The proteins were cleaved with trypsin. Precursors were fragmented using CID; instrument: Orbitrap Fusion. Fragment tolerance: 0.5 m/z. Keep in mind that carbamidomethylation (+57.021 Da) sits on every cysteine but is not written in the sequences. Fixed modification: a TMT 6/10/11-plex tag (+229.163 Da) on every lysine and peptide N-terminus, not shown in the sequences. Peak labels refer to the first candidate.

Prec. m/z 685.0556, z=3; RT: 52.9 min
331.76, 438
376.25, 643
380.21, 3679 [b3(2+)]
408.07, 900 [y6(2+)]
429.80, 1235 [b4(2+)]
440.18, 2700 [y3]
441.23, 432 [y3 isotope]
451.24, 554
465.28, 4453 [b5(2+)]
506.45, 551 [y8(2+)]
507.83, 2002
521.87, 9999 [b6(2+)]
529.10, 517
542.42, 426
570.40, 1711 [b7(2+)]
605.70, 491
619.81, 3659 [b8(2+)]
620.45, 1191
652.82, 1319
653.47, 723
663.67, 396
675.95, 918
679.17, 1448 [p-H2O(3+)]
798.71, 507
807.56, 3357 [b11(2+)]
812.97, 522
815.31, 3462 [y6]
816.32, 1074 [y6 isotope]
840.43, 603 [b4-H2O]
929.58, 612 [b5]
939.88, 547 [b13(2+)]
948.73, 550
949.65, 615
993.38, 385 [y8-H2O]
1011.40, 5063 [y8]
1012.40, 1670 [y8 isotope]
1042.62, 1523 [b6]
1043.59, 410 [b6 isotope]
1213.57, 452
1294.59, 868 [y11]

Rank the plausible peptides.
1. KGDVALPVPYDHQR (high)